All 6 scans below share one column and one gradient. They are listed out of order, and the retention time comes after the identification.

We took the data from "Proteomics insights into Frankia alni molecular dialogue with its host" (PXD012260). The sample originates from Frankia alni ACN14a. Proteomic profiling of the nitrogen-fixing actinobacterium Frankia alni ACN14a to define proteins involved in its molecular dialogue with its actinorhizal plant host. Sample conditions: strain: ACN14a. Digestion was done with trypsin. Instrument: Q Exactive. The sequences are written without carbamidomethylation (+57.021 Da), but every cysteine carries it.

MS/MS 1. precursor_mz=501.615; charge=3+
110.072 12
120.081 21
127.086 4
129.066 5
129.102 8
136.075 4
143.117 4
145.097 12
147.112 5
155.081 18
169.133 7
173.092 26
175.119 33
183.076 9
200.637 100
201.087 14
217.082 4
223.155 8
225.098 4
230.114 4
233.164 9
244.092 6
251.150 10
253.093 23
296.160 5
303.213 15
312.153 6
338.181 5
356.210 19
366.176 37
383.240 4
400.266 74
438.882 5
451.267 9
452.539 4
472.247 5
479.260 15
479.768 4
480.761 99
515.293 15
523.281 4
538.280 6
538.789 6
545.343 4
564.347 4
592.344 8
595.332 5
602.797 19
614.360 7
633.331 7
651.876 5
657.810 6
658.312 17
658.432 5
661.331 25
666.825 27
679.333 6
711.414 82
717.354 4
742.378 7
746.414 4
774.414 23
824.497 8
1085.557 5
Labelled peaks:
- y3 2+, 200.64
- y6, 711.41
- y3, 400.27
- int. LDH, 366.18
- y1, 175.12
- a2, 173.09
- b6-H2O, 661.33
- b7-H2O, 774.41
- int. DH, 253.09
- y6 2+, 356.21
- int. LLDH, 479.26
- y2, 303.21
- y4, 515.29
- b2, 201.09
- H immonium, 110.07
- int. HI, 251.15
- b2-H2O, 183.08
- y7, 824.50
- int. HI-CO, 223.16
- y5, 614.36
- b6, 679.33
- int. PVD, 312.15
- y10 2+, 595.33
- b3-H2O, 296.16
- b10-H2O, 1085.56
- y11 2+, 651.88
- int. DH-CO, 225.10
- y3-NH3, 383.24
Candidate: EALLDHIPVDPKR
Estimated confidence: 0.99
RT (min): 36.9

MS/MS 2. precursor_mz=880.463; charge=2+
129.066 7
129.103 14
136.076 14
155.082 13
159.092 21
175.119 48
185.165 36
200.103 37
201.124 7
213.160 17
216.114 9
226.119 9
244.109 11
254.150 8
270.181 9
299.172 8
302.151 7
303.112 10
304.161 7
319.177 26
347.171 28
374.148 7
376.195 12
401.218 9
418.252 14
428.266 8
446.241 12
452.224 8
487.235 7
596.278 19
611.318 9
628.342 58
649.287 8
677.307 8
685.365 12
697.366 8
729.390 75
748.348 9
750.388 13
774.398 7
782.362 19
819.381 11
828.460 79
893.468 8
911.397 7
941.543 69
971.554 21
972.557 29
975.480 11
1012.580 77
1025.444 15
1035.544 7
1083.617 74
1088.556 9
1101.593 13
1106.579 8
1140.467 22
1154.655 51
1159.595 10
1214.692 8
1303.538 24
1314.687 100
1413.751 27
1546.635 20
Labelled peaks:
- y13, 1314.69
- y8, 828.46
- y10, 1012.58
- y7, 729.39
- y11, 1083.62
- y9, 941.54
- y6, 628.34
- y12, 1154.66
- y1, 175.12
- b3, 200.10
- b4, 347.17
- y14, 1413.75
- a4, 319.18
- b5, 446.24
- b9, 819.38
- int. CAA, 303.11
- y6-NH3, 611.32
- b8, 748.35
- int. PAG, 226.12
- b7, 677.31
- int. VT, 201.12
- y2, 304.16
- int. CAAA, 374.15
- b2, 129.07
Candidate: GAAFVCAAALVTPAGVER
Estimated confidence: 0.99
Likely interfering peptide: IVGWYDNEWGYSNR (2+, m/z 879.90): b2 213.16, b3 270.18, y3 376.20, y5 596.28, y6 782.36, y7 911.40, y8 1025.44, y9 1140.47, y10 1303.54, y12 1546.64
RT (min): 53.6

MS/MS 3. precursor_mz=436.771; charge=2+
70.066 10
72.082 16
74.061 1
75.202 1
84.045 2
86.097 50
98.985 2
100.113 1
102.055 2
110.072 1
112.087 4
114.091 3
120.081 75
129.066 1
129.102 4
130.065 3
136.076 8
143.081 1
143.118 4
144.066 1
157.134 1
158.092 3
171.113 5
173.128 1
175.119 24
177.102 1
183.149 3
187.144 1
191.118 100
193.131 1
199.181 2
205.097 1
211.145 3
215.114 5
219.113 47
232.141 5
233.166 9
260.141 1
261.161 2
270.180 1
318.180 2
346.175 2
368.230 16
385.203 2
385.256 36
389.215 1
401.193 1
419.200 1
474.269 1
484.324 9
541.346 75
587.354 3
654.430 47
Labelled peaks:
- a2, 191.12
- y5, 541.35
- F immonium, 120.08
- L/I immonium, 86.10
- b2, 219.11
- y6, 654.43
- y3, 385.26
- y1, 175.12
- y3-NH3, 368.23
- V immonium, 72.08
- P immonium, 70.07
- int. FL-CO, 233.17
- y4, 484.32
- int. LG, 171.11
- R-NH3 immonium, 112.09
- int. LG-CO, 143.12
- int. PI, 211.15
- y1-NH3, 158.09
- int. PI-CO, 183.15
- int. FLG, 318.18
- int. FL, 261.16
- b4, 389.22
- int. LGV, 270.18
Candidate: AFLGVPIR
Estimated confidence: 0.99
RT (min): 48.2

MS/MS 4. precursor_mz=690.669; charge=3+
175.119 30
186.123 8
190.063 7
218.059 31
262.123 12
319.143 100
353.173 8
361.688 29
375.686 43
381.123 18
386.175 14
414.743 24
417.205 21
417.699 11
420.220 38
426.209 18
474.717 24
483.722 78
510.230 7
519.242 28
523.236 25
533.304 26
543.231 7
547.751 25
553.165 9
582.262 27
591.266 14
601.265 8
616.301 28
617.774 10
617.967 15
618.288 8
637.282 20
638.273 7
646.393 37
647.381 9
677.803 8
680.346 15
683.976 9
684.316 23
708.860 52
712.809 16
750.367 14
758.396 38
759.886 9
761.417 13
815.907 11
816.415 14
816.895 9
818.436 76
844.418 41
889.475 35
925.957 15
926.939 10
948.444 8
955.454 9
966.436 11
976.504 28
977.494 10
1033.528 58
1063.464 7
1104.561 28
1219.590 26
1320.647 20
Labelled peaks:
- b6 2+, 319.14
- b9 2+, 483.72
- y8, 818.44
- y11, 1033.53
- b7 2+, 375.69
- y4, 420.22
- y6, 646.39
- y9, 889.48
- y1, 175.12
- y10, 976.50
- y12, 1104.56
- b10 2+, 519.24
- b12-H2O 2+, 582.26
- y13, 1219.59
- y5, 533.30
- b11 2+, 547.75
- b5, 523.24
- b9-H2O 2+, 474.72
- b8-H2O 2+, 417.21
- b6, 637.28
- y14, 1320.65
- b8 2+, 426.21
- b15 2+, 712.81
- b4, 386.18
- b7, 750.37
- b12 2+, 591.27
- y7, 761.42
- b5 2+, 262.12
- b9, 966.44
- b8-NH3 2+, 417.70
- b17-H2O 2+, 816.90
- b20 2+, 948.44
- b10-H2O 2+, 510.23
Candidate: GRGDHNLTDAGSAGDLLGTSR
Estimated confidence: 0.99
RT (min): 32.2

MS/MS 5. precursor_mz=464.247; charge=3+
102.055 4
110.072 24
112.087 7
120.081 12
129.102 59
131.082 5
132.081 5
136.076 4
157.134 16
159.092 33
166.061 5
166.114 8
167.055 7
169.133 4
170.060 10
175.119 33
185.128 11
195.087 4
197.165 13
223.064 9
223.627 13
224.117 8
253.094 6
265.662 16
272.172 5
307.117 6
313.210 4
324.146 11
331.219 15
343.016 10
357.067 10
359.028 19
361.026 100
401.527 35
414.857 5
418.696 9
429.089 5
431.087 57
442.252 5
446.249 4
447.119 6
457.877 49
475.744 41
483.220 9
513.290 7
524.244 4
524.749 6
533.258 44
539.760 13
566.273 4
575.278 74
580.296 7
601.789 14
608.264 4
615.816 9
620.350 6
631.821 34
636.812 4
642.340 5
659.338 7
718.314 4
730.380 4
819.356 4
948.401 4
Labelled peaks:
- y10 2+, 575.28
- y11 2+, 631.82
- y1, 175.12
- y2, 331.22
- y9 2+, 539.76
- y3 2+, 223.63
- y7 2+, 418.70
- y8 2+, 483.22
- y2 2+, 166.11
- R-NH3 immonium, 112.09
- E immonium, 102.06
- y3, 446.25
- y10-H2O 2+, 566.27
- y2-H2O, 313.21
- y7-NH3, 819.36
- y8-NH3, 948.40
- y6-NH3, 718.31
Candidate: KIAIETSSDDRR
Estimated confidence: 0.99
RT (min): 15.9

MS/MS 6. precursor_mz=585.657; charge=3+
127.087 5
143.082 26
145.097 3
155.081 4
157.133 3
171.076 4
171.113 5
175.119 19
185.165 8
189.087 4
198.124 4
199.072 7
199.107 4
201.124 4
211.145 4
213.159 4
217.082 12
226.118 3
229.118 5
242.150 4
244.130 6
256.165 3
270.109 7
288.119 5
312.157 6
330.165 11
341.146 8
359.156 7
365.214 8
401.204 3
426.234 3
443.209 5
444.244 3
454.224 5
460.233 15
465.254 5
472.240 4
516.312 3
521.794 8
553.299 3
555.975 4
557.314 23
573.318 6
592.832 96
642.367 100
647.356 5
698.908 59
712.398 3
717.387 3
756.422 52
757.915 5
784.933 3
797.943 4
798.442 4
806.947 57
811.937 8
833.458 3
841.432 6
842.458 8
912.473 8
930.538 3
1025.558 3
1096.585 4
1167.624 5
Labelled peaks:
- y12 2+, 642.37
- y11 2+, 592.83
- y13 2+, 698.91
- y15 2+, 806.95
- y14 2+, 756.42
- b2, 143.08
- y10 2+, 557.31
- y1, 175.12
- y4, 460.23
- int. TD, 217.08
- int. TDL, 330.17
- y16 2+, 842.46
- y8-NH3, 912.47
- b4-H2O, 341.15
- y9 2+, 521.79
- y6 2+, 365.21
- int. LV-CO, 185.17
- int. ATD-H2O, 270.11
- b4, 359.16
- int. TD-H2O, 199.07
- int. TDL-H2O, 312.16
- y5, 573.32
- b3, 244.13
- y7-NH3, 841.43
- y8 2+, 465.25
- y4-NH3, 443.21
- y11-NH3, 1167.62
- int. VA, 171.11
- int. PG-CO, 127.09
- int. DL, 229.12
- int. ATD, 288.12
- int. LV, 213.16
- int. VAA, 242.15
- int. PG, 155.08
- y15-H2O 2+ isotope, 798.44
- int. DL-CO, 201.12
- y15-H2O 2+, 797.94
- y10-NH3, 1096.59
- int. IP, 211.15
- int. TD-CO, 189.09
- b5, 472.24
- y9-NH3, 1025.56
- a5, 444.24
- y16-H2O 2+, 833.46
- int. ATDL, 401.20
- b6-H2O, 553.30
- int. AAL, 256.17
- b3-H2O, 226.12
- y6-NH3, 712.40
Candidate: AATDLVAALAERIPGMR
Estimated confidence: 0.99
RT (min): 57.2